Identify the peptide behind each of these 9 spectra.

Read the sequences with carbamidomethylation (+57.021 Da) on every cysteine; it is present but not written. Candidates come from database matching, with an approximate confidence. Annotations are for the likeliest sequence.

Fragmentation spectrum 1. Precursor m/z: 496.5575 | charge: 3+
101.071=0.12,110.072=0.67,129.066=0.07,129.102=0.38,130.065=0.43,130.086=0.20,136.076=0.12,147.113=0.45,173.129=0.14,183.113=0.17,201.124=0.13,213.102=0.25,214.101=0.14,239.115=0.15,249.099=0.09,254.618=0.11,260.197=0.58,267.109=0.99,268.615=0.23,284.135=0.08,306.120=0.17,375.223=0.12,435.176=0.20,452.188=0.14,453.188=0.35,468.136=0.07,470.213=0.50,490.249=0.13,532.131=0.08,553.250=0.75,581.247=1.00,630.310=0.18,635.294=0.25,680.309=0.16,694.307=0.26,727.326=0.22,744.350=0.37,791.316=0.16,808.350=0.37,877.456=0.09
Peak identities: 101.071 Q immonium; 110.072 H immonium; 129.102 y1-H2O; 130.086 y1-NH3; 147.113 y1; 239.115 a2; 249.099 b2-H2O; 260.197 y2; 267.109 b2; 375.223 y3; 435.176 b3-H2O; 453.188 b3; 490.249 y4; 553.250 a4; 581.247 b4; 630.310 y6-CH4SO; 680.309 b5; 694.307 y6; 744.350 y7-CH4SO; 791.316 y7-NH3; 808.350 y7
Rank 1: HEWQVNGM(+15.99)DDIK
ID confidence: 0.99
Other candidates: none close
PTMs: oxidation on M8; Error: -0.3 ppm; Bonds covered: 9 of 11; Residues whose order the peaks leave open: H1-E2, G7-M8

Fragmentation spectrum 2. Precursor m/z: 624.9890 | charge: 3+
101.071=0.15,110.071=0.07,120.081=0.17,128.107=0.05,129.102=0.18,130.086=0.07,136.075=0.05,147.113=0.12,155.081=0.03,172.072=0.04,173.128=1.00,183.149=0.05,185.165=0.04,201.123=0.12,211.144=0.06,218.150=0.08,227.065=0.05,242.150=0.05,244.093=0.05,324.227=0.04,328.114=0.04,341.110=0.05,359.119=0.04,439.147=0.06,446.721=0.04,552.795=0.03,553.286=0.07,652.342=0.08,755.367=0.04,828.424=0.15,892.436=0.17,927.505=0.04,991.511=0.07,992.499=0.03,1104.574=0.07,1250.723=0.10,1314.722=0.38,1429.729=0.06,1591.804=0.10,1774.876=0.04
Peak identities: 101.071 Q immonium; 110.071 H immonium; 129.102 y1-H2O; 130.086 y1-NH3; 136.075 Y immonium; 147.113 y1; 173.128 a2; 183.149 int PL-CO; 201.123 b2; 211.144 int PL; 218.150 y2; 242.150 int IQ; 244.093 int QD; 324.227 int PLL; 328.114 int DDP; 359.119 int QDD; 446.721 y7²⁺; 552.795 y9²⁺; 755.367 y6; 892.436 y7; 927.505 y8-CH4SO; 991.511 y8; 1104.574 y9; 1250.723 y11-CH4SO; 1314.722 y11; 1429.729 y12; 1591.804 b14-CH4SO
Rank 1: SIQDDPLLVHYM(+15.99)QVAK
ID confidence: 0.99
Other candidates: none close
PTMs: oxidation on M12; Error: +0.0 ppm; Bonds covered: 9 of 15; Residues whose order the peaks leave open: S1-I2, Q3-D4, P6-L7, Y11-V14

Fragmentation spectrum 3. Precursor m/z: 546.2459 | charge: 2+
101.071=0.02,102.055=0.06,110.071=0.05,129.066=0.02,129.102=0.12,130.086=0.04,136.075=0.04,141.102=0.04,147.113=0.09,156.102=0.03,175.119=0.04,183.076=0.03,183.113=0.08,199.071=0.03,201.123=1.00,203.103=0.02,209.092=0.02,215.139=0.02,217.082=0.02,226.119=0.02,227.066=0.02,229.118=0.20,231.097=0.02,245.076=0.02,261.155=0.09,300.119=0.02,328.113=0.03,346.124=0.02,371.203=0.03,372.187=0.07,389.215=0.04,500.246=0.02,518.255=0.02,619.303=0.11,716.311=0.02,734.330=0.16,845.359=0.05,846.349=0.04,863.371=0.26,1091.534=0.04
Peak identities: 101.071 Q immonium; 102.055 E immonium; 129.102 y1-H2O; 130.086 y1-NH3; 147.113 y1; 199.071 int DT-H2O; 201.123 a2; 203.103 int TE-CO; 217.082 int DT; 227.066 int ED-H2O; 229.118 b2; 231.097 int TE; 245.076 int ED; 261.155 y2; 328.113 int EDT-H2O; 346.124 int EDT; 371.203 y3-H2O; 372.187 y3-NH3; 389.215 y3; 500.246 y4-H2O; 518.255 y4; 619.303 y5; 734.330 y6; 845.359 y7-H2O; 846.349 y7-NH3; 863.371 y7
Rank 1: DLEDTEQNK
ID confidence: 0.99
Other candidates: none close
PTMs: none; Error: -0.5 ppm; Bonds covered: 7 of 8; Residues whose order the peaks leave open: D1-L2

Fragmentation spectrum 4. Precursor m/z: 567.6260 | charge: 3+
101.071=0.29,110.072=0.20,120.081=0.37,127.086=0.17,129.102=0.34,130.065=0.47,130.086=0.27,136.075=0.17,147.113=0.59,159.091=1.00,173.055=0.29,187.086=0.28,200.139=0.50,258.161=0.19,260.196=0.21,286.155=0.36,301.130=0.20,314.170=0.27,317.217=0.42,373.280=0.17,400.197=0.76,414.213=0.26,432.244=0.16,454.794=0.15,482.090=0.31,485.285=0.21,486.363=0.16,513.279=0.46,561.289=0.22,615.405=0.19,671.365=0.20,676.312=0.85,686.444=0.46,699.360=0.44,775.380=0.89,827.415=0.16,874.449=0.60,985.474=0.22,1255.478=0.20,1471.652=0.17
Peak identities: 101.071 Q immonium; 129.102 y1-H2O; 130.086 y1-NH3; 147.113 y1; 159.091 W immonium; 173.055 int DG; 258.161 a2; 260.196 y2; 286.155 b2; 301.130 int WN; 314.170 int VVD; 317.217 y3; 400.197 b3; 414.213 int WNL; 432.244 y4; 485.285 a4; 513.279 b4; 561.289 y5; 671.365 a5; 676.312 y6; 699.360 b5; 775.380 y7; 827.415 b6; 874.449 y8; 985.474 y9-NH3
Rank 1: VWNLWQVVDEDGLK
ID confidence: 0.99
Other candidates: none close
PTMs: none; Error: -0.5 ppm; Bonds covered: 12 of 13; Residues whose order the peaks leave open: V1-W2

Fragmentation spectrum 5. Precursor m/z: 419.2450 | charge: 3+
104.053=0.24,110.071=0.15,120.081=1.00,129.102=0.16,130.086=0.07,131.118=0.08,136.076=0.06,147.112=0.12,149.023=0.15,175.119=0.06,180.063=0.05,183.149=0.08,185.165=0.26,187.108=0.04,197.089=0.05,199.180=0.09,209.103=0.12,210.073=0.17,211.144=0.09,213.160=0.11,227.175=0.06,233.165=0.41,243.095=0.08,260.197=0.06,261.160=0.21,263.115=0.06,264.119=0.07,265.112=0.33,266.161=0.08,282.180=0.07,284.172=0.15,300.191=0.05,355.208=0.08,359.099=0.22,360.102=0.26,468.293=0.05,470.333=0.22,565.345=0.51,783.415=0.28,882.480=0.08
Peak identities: 104.053 M immonium; 110.071 H immonium; 120.081 F immonium; 129.102 y1-H2O; 130.086 y1-NH3; 147.112 y1; 183.149 int PL-CO; 185.165 int IV-CO; 187.108 int VS; 199.180 int LI-CO; 209.103 int AH; 211.144 int PL; 213.160 int IV; 227.175 int LI; 233.165 a2; 261.160 b2; 266.161 y2-H2O; 282.180 int PLA; 284.172 y2; 300.191 int IVS; 355.208 y3; 468.293 y4; 565.345 y5; 783.415 y7; 882.480 y8
Rank 1: FLIVSMPLAHK
ID confidence: 0.99
Other candidates: none close
PTMs: none; Error: -2.1 ppm; Bonds covered: 8 of 10; Residues whose order the peaks leave open: F1-L2, S5-M6

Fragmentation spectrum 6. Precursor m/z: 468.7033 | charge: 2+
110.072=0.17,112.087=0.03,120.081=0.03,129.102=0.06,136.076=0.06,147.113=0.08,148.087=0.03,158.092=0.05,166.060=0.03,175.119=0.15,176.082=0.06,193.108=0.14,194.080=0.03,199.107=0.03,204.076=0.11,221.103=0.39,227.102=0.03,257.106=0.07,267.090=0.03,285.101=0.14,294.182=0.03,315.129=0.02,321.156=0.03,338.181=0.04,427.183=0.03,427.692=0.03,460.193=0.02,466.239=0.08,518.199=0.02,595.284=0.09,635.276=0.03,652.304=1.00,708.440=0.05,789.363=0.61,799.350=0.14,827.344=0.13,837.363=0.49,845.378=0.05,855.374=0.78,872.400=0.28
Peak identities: 110.072 H immonium; 112.087 R-NH3 immonium; 136.076 Y immonium; 158.092 y1-NH3; 175.119 y1; 221.103 b2-CH4SO; 257.106 a2; 267.090 b2-H2O; 285.101 b2; 315.129 int GEQ; 321.156 y2-NH3; 338.181 y2; 460.193 prec-NH3²⁺; 466.239 y3; 595.284 y4; 635.276 y5-NH3; 652.304 y5; 789.363 y6
Rank 1: M(+15.99)HGEQYR
ID confidence: 0.99
Other candidates: none close
PTMs: oxidation on M1; Error: +0.1 ppm; Bonds covered: 6 of 6; Residues whose order the peaks leave open: none

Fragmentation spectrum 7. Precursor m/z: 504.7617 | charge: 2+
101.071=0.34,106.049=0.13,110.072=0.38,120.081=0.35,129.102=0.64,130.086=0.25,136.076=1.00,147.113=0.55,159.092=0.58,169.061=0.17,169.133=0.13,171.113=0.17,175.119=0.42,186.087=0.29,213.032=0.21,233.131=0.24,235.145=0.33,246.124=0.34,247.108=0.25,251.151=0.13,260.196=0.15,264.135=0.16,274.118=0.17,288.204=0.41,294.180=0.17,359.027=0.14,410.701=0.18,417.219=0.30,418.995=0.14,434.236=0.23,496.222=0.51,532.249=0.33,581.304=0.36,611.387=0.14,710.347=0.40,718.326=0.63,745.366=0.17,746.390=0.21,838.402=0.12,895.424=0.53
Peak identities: 101.071 Q immonium; 120.081 F immonium; 171.113 b2; 175.119 y1; 410.701 y7-H2O²⁺; 434.236 y4; 581.304 y5; 710.347 y6; 838.402 y7; 895.424 y8
Rank 1: LGQEFSTAR
ID confidence: 0.90
Other candidates: none close
PTMs: none; Error: +5.2 ppm; Bonds covered: 6 of 8; Residues whose order the peaks leave open: S6-A8

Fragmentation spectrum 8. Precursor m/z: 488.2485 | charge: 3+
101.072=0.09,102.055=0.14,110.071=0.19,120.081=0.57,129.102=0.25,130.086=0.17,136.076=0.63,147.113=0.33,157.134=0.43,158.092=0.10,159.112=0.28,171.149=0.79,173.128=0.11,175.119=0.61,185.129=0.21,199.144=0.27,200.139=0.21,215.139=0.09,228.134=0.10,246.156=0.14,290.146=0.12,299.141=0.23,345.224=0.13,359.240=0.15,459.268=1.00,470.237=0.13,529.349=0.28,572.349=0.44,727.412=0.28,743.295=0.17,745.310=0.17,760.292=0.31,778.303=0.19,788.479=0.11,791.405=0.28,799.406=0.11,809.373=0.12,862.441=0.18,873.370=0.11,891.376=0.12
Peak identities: 102.055 a1; 158.092 y1-NH3; 175.119 y1; 246.156 y2; 345.224 y3; 459.268 y4; 572.349 y5; 760.292 b6-H2O; 778.303 b6; 873.370 b7-H2O; 891.376 b7
Rank 1: EM(+15.99)DRETLINVAR
ID confidence: 0.99
Other candidates: none close
PTMs: oxidation on M2; Error: -0.6 ppm; Bonds covered: 6 of 11; Residues whose order the peaks leave open: E1-T6

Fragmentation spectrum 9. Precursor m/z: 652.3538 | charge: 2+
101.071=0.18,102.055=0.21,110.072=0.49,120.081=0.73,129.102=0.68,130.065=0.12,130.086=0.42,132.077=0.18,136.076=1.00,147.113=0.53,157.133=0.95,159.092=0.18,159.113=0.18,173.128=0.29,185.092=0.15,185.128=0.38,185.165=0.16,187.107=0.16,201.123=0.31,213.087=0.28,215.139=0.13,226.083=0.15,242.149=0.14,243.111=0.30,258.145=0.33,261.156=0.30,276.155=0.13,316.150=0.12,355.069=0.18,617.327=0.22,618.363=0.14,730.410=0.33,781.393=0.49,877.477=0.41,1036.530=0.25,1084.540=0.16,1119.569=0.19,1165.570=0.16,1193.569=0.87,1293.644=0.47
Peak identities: 101.071 Q immonium; 102.055 E immonium; 120.081 F immonium; 129.102 y1-H2O; 130.086 y1-NH3; 147.113 y1; 157.133 a2; 185.128 b2; 261.156 y2; 617.327 y5; 730.410 y6; 877.477 y7
Rank 1: AINQFLNELNK
ID confidence: 0.99
Other candidates: none close
PTMs: none; Error: -0.1 ppm; Bonds covered: 6 of 10; Residues whose order the peaks leave open: A1-I2, N3-Q4, N7-L9

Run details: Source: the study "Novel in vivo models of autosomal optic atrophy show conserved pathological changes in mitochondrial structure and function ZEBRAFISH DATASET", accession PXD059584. Sample species: Danio rerio. enzyme=trypsin. Recorded on Q Exactive. Fragments with a clear isotope pattern were recalculated as singly charged ions.